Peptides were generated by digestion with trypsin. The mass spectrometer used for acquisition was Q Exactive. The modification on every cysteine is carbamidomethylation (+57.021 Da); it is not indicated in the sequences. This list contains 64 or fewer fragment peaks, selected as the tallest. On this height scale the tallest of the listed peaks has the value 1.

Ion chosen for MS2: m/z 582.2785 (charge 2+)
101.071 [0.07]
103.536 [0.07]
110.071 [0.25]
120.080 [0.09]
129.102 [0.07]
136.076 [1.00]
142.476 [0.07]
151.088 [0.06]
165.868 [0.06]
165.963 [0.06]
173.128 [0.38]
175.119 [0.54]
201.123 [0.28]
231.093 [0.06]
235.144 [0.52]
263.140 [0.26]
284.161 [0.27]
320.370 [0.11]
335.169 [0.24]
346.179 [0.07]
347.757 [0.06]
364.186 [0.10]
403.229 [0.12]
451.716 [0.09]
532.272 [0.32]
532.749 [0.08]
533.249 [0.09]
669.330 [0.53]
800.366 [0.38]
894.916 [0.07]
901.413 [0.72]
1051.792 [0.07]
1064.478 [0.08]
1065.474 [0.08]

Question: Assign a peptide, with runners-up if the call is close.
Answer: VYTMHEIDR - 99%

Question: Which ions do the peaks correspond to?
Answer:
| m/z | ion |
|---|---|
| 110.071 | imm(H) |
| 136.076 | imm(Y) |
| 175.119 | y1 |
| 235.144 | a2 |
| 263.140 | b2 |
| 335.169 | y5++ |
| 346.179 | b3-H2O |
| 364.186 | b3 |
| 403.229 | y3 |
| 532.272 | y4 |
| 532.749 | y8++ |
| 533.249 | y8++ 13C |
| 669.330 | y5 |
| 800.366 | y6 |
| 901.413 | y7 |
| 1064.478 | y8 |
| 1065.474 | y8 13C |

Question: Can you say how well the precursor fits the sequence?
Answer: m/z (calc) = 582.2793; error = -1.4 ppm.

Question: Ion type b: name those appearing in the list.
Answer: b2 and b3.

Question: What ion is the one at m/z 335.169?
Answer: The ion y5++ gives the peak at m/z 335.169; it corresponds to the last 5 residues (HEIDR), charge 2+.